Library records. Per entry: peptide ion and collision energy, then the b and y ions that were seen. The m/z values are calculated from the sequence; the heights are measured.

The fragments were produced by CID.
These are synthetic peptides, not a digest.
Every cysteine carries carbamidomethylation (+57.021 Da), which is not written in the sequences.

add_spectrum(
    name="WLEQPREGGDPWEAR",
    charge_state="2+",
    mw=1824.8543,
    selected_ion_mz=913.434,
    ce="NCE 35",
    mz_values=np.array([300.171, 375.199, 429.213, 444.204, 470.238, 527.259, 557.272, 561.278, 584.773, 586.776, 633.299, 635.302, 654.325, 658.331, 699.331, 726.339, 763.853, 773.358, 790.860, 810.426, 820.395, 826.379, 830.379, 887.401, 939.468, 996.490, 1016.443, 1053.511, 1168.538, 1172.544, 1265.591, 1269.597, 1397.656, 1451.670, 1580.713, 1651.750]),
    intensity_values=np.array([1, 1, 1, 1, 1, 1, 1, 1, 1, 1, 1, 1, 1, 91, 5, 1, 2, 1, 1, 2, 2, 2, 1, 6, 2, 1, 1, 1, 100, 1, 1, 1, 1, 1, 5, 1]),
    assignment=["b2", "y3", "b3", "y8^2", "b7^2", "b9^2", "b4", "y4", "b10^2", "y10^2", "b11^2", "y11^2", "b5", "y5", "y12^2", "b12^2", "y13^2", "y6", "b13^2", "b6", "y14^2", "b14^2", "y7", "y8", "b7", "b8", "y9", "b9", "b10", "y10", "b11", "y11", "y12", "b12", "b13", "b14"]
)

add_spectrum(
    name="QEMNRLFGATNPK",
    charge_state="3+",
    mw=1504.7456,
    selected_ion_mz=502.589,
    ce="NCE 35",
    mz_values=np.array([147.113, 230.132, 244.166, 258.108, 265.650, 294.161, 330.150, 358.208, 367.695, 386.692, 389.149, 424.237, 459.256, 460.226, 524.256, 530.293, 559.309, 587.315, 624.830, 631.801, 680.327, 689.351, 734.383, 772.377, 847.467, 919.445, 976.467, 1047.504]),
    intensity_values=np.array([1, 1, 4, 5, 3, 7, 1, 2, 18, 3, 2, 1, 14, 10, 1, 14, 24, 100, 40, 6, 1, 8, 30, 1, 2, 1, 1, 1]),
    assignment=["y1", "y4^2", "y2", "b2", "y5^2", "y6^2", "b5^2", "y3", "y7^2", "b6^2", "b3", "y8^2", "y4", "b7^2", "b9^2", "y5", "y10^2", "y6", "y11^2", "b11^2", "b12^2", "y12^2", "y7", "b6", "y8", "b7", "b8", "b9"]
)

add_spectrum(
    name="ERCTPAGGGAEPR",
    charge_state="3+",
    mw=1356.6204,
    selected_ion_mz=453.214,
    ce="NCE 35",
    mz_values=np.array([175.119, 201.111, 236.629, 265.140, 272.172, 274.118, 286.151, 293.651, 322.162, 322.645, 357.680, 358.163, 386.674, 401.214, 406.206, 415.185, 443.695, 446.182, 472.251, 479.214, 529.273, 543.735, 547.229, 586.294, 592.262, 614.796, 643.316, 644.282, 714.353, 715.319, 772.341, 811.406, 829.362, 886.384, 957.421]),
    intensity_values=np.array([8, 6, 10, 15, 61, 3, 3, 30, 90, 90, 1, 87, 60, 70, 67, 68, 77, 25, 46, 52, 72, 49, 36, 51, 6, 5, 100, 34, 6, 65, 19, 5, 5, 2, 1]),
    assignment=["y1", "y3^2", "y4^2", "y5^2", "y2", "b4^2", "b2", "y6^2", "y7^2", "b5^2", "y8^2", "b6^2", "b7^2", "y3", "y9^2", "b8^2", "b9^2", "b3", "y4", "b10^2", "y5", "b11^2", "b4", "y6", "b12^2", "y12^2", "y7", "b5", "y8", "b6", "b7", "y9", "b8", "b9", "b10"]
)

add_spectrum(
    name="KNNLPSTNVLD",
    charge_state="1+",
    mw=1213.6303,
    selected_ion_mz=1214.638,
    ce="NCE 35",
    mz_values=np.array([346.197, 357.188, 460.240, 470.272, 561.288, 567.325, 648.320, 654.357, 745.373, 755.405, 858.457, 869.448, 968.516, 972.500, 1081.600, 1086.543]),
    intensity_values=np.array([1, 1, 1, 5, 1, 5, 1, 5, 91, 11, 17, 13, 57, 5, 100, 10]),
    assignment=["y3", "b3", "y4", "b4", "y5", "b5", "y6", "b6", "y7", "b7", "y8", "b8", "b9", "y9", "b10", "y10"]
)

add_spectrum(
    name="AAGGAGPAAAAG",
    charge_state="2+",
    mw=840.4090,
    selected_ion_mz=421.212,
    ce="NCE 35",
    mz_values=np.array([143.081, 147.076, 200.103, 218.114, 257.124, 289.151, 328.162, 360.188, 385.183, 457.241, 482.236, 514.262, 553.273, 585.299, 624.310, 642.321, 695.347, 699.342, 766.384, 770.379]),
    intensity_values=np.array([9, 23, 3, 15, 4, 12, 38, 1, 16, 13, 1, 47, 20, 7, 46, 7, 100, 3, 11, 1]),
    assignment=["b2", "y2", "b3", "y3", "b4", "y4", "b5", "y5", "b6", "y6", "b7", "y7", "b8", "y8", "b9", "y9", "b10", "y10", "b11", "y11"]
)

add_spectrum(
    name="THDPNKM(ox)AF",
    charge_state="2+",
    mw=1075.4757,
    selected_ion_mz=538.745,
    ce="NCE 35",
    mz_values=np.array([166.086, 226.100, 237.123, 239.114, 283.122, 347.169, 354.141, 362.178, 384.159, 419.692, 420.687, 451.194, 456.206, 488.221, 512.254, 565.237, 626.297, 693.331, 723.349, 838.376, 840.367, 911.404, 975.435]),
    intensity_values=np.array([4, 1, 7, 65, 1, 2, 82, 1, 7, 2, 9, 2, 86, 13, 20, 5, 3, 29, 100, 60, 6, 2, 1]),
    assignment=["y1", "b4^2", "y2", "b2", "b5^2", "b6^2", "b3", "y6^2", "y3", "y7^2", "b7^2", "b4", "b8^2", "y8^2", "y4", "b5", "y5", "b6", "y6", "y7", "b7", "b8", "y8"]
)

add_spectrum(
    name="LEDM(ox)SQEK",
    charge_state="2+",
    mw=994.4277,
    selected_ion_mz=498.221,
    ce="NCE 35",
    mz_values=np.array([147.113, 243.134, 246.127, 276.155, 358.161, 377.158, 404.214, 441.679, 491.246, 505.196, 592.228, 638.281, 720.287, 753.308, 849.329, 882.351]),
    intensity_values=np.array([2, 26, 1, 10, 2, 7, 1, 6, 1, 1, 1, 3, 7, 100, 8, 10]),
    assignment=["y1", "b2", "y4^2", "y2", "b3", "y6^2", "y3", "y7^2", "y4", "b4", "b5", "y5", "b6", "y6", "b7", "y7"]
)

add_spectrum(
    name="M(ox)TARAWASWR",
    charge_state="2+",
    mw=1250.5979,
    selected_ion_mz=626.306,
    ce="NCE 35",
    mz_values=np.array([175.119, 249.090, 274.136, 320.127, 353.177, 361.198, 367.176, 388.696, 402.695, 446.211, 448.230, 476.229, 502.265, 519.267, 539.250, 547.266, 552.789, 705.347, 733.345, 776.384, 804.382, 891.414, 1003.522, 1077.493, 1104.570]),
    intensity_values=np.array([3, 16, 29, 2, 2, 34, 13, 8, 5, 4, 66, 32, 25, 51, 14, 19, 20, 50, 36, 100, 64, 63, 7, 78, 10]),
    assignment=["y1", "b2", "b5^2", "b3", "y5^2", "y2", "b6^2", "y6^2", "b7^2", "b8^2", "y3", "b4", "y8^2", "y4", "b9^2", "b5", "y9^2", "y5", "b6", "y6", "b7", "b8", "y8", "b9", "y9"]
)

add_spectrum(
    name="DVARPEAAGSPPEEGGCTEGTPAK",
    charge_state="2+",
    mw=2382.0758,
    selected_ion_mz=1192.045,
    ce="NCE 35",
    mz_values=np.array([416.250, 442.241, 473.272, 539.294, 602.314, 618.264, 639.310, 668.336, 703.362, 715.317, 732.342, 739.373, 760.852, 787.344, 810.410, 822.862, 840.868, 858.381, 863.393, 867.432, 891.392, 920.414, 954.464, 971.428, 977.436, 984.424, 1034.948, 1049.479, 1051.517, 1083.474, 1084.997, 1106.478, 1118.992, 1134.532, 1148.569, 1235.521, 1277.612, 1332.574, 1406.655, 1429.626, 1463.676, 1516.658, 1520.698, 1573.680, 1644.717, 1680.728, 1715.754, 1781.776, 1844.797, 1910.818, 1941.849, 1967.840]),
    intensity_values=np.array([2, 8, 8, 2, 2, 1, 1, 16, 3, 1, 1, 7, 1, 1, 13, 1, 3, 1, 3, 12, 1, 6, 77, 2, 29, 1, 4, 8, 4, 2, 11, 16, 6, 100, 2, 3, 25, 7, 34, 53, 7, 6, 7, 8, 3, 4, 8, 3, 1, 18, 6, 4]),
    assignment=["y4", "b4", "y5", "b5", "y6", "y12^2", "b13^2", "b6", "y7", "y14^2", "b15^2", "b7", "b16^2", "y16^2", "b8", "y17^2", "b17^2", "y18^2", "y8", "b9", "b18^2", "y9", "b10", "y20^2", "y10", "b20^2", "b21^2", "y21^2", "b11", "b22^2", "y22^2", "y11", "b23^2", "y23^2", "b12", "y12", "b13", "y13", "b14", "y14", "b15", "y15", "b16", "y16", "y17", "b17", "y18", "b18", "y19", "b19", "y20", "b20"]
)